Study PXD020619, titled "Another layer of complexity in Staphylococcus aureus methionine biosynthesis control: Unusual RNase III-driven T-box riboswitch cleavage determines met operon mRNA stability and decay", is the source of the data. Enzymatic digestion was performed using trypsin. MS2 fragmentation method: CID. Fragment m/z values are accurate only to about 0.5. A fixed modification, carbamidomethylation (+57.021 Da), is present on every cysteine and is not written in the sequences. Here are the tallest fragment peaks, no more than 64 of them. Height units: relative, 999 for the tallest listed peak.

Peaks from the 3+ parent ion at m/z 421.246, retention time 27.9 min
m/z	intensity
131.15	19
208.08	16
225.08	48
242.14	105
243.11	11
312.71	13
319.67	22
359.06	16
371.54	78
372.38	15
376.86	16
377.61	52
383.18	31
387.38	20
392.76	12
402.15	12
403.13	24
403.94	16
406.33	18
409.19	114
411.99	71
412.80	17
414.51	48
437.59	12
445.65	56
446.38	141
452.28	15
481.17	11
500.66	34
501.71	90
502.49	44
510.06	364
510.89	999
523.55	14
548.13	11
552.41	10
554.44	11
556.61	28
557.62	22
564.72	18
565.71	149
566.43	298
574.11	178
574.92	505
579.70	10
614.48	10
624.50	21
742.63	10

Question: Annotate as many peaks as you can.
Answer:
mz,ion
510.89,y9^2+
574.92,y10^2+
446.38,y8^2+
242.14,b2
371.54,b3
414.51,y4
624.50,y6
372.38,b3 M+1

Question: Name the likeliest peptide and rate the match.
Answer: IQETR[Label:13C(6)15N(4)]PLSATK[Label:13C(6)15N(2)] 0.99

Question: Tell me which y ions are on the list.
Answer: y4, y6, y8, y9 and y10.